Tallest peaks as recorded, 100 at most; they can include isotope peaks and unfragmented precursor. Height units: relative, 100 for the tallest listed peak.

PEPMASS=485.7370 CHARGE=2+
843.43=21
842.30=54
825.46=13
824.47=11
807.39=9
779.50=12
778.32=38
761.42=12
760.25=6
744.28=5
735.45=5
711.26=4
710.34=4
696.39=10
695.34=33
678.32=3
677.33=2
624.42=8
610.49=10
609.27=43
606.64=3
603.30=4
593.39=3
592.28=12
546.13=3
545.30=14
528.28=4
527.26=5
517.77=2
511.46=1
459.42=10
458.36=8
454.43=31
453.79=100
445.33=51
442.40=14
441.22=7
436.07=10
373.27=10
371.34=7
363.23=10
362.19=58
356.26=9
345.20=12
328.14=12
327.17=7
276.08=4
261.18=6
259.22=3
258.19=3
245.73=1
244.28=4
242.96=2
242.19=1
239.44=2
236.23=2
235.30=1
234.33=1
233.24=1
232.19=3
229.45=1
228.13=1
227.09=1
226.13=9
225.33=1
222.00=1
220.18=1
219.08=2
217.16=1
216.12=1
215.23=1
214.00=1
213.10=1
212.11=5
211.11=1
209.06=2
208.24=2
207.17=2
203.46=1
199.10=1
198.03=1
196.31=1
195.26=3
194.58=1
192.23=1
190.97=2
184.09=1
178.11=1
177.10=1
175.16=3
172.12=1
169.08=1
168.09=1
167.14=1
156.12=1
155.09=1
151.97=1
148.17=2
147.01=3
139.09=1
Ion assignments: 147.01 y1+ +K, 261.18 y2+ +N, 362.19 y3+ +T, 624.42 y5+ +FD, 695.34 y6+ +A, 842.30 y7+ +M(ox), 276.08 b2+ +KM(ox), 609.27 b5+ +AFD, 710.34 b6+ +T, 345.20 y3-NH3+, 677.33 y6-H2O+, 678.32 y6-NH3+, 258.19 b2-H2O+, 592.28 b5-NH3+, 807.39 b7-NH3+, 363.23 y3+ isotope, 593.39 b5-NH3+ isotope, 696.39 y6+ isotope, 843.43 y7+ isotope
Candidate: KM(ox)AFDTNK (confident)
Mods: oxidation on M2
Theoretical neutral mass: 969.4590 Da
Explained intensity: 37%
Protein's organism: Bacillus subtilis
Measured neutral mass: 969.459 Da

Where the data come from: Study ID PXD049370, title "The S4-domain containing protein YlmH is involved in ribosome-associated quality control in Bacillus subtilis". The biological material was derived from Bacillus subtilis subsp. subtilis str. 168. Experimental condition: strain: 168; material: cells; medium: LB; extract: anti-FLAG affinity pull-down, in-gel tryptic digest. The protein sample was treated with trypsin for digestion. Measurements were performed with Q Exactive Plus as the instrument. Fragments were measured at unit resolution, so match them within 0.5 m/z.